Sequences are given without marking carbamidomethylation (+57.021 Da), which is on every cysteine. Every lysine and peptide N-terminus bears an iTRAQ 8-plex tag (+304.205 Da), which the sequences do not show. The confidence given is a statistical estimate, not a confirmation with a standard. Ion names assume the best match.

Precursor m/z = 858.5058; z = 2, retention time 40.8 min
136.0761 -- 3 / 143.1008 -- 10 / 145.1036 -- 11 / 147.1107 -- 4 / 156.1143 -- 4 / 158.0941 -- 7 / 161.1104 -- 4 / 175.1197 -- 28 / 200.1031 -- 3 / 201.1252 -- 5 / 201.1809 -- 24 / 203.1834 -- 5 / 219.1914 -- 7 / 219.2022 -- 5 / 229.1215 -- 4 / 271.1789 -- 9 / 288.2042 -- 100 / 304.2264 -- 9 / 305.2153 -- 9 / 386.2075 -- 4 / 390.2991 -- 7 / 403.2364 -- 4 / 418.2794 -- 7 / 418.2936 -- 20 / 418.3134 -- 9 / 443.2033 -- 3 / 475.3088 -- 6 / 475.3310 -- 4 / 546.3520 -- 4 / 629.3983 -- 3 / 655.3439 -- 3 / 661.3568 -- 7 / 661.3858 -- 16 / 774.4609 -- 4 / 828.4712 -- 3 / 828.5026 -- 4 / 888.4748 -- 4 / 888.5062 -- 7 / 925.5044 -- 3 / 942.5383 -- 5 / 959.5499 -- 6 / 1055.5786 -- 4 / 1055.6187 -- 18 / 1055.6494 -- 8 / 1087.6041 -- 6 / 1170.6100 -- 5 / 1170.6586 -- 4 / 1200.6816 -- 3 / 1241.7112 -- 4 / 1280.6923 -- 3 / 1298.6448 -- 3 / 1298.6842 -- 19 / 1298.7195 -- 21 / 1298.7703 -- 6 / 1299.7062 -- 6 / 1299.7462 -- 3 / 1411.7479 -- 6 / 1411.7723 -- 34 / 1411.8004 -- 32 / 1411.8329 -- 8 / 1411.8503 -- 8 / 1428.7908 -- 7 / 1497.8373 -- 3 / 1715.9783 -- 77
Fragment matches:
y1-NH3+: 158.0941
y1+: 175.1197
internal AQ: 200.1031
y2-NH3+: 271.1789
y2+: 288.2042
cleaved tag: 305.2153
y3-NH3+: 386.2075
a1+: 390.2991
y3+: 403.2364
b1+: 418.2936
b2+: 475.3088
b3+: 546.3520
y5+: 629.3983
b4+: 661.3858
b5+: 774.4609
y7+: 828.5026
b6+: 888.5062
y8-NH3+: 925.5044
y8+: 942.5383
b7+: 959.5499
y9+: 1055.6187
b8+: 1087.6041
y10+: 1170.6586
b9+: 1200.6816
y12-H2O+: 1280.6923
y12+: 1298.7195
b11-NH3+: 1411.7723
b11+: 1428.7908
Likeliest peptide: LGADLNAQLLDIR
Conf.: firm
Modifications: only the fixed ones
Elemental formula: C68[13C]7H130N21[15N]O23
Monoisotopic mass: 1714.9884 Da
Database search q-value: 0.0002
Residues the ladder does not order: none

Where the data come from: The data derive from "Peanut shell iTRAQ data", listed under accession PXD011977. Source species: Arachis hypogaea. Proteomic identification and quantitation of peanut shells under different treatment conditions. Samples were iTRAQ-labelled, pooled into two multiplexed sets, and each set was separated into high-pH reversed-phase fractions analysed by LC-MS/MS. The sample: run type: fraction series; material: shell; extract: high-pH reversed-phase peptide fraction; itraq channels: mixed treatment conditions. The digesting enzyme was trypsin. The measurements were made on TripleTOF 5600.